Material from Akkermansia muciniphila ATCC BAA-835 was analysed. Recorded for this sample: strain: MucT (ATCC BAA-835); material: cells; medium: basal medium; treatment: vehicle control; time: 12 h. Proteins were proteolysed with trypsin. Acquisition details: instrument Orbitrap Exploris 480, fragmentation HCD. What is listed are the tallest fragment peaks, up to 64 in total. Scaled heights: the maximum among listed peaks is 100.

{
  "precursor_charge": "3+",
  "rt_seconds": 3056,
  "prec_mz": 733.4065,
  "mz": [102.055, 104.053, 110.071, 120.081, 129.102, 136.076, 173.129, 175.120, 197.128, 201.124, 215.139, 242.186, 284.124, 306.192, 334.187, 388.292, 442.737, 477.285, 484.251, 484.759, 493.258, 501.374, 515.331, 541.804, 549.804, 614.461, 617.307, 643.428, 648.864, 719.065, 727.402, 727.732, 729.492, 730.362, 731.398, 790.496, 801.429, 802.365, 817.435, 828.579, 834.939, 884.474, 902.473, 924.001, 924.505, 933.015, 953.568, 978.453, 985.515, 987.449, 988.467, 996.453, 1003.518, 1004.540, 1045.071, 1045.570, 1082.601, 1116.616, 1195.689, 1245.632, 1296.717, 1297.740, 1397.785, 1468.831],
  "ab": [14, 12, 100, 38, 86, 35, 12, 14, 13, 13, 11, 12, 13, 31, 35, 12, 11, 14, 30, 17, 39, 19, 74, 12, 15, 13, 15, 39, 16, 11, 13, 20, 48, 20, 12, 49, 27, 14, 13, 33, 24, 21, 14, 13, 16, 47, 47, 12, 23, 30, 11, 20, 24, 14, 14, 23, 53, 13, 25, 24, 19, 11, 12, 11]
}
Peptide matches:
  HT[Dehydrated]LPEGLATTLEYFKGILGR (prob. 80%)
  HTLPE[Dehydrated]GLATTLEYFKGILGR (prob. 5%)
Source protein: NAD-dependent epimerase/dehydratase (Amuc_0029, B2UL87) | Protein positions: 289-308
Peak assignments (top candidate): 102.055 [imm. E], 110.071 [imm. H], 120.081 [imm. F], 136.076 [imm. Y], 175.120 [y1], 197.128 [int T[Dehydrated]L], 215.139 [int TL], 284.124 [int PEG], 306.192 [a3], 334.187 [b3], 442.737 [b9-H2O²⁺], 477.285 [y8²⁺], 493.258 [b10-H2O²⁺], 515.331 [y5], 541.804 [y9²⁺], 549.804 [b11-H2O²⁺], 617.307 [b6], 643.428 [y6], 648.864 [y11²⁺], 727.402 [p-H2O³⁺], 727.732 [p-NH3³⁺], 790.496 [y7], 801.429 [b8], 884.474 [y16²⁺], 902.473 [b9], 924.001 [y17-H2O²⁺], 924.505 [y17-NH3²⁺], 933.015 [y17²⁺], 953.568 [y8], 985.515 [b10-H2O], 1003.518 [b10], 1082.601 [y9], 1116.616 [b11], 1195.689 [y10], 1245.632 [b12], 1296.717 [y11], 1397.785 [y12], 1468.831 [y13]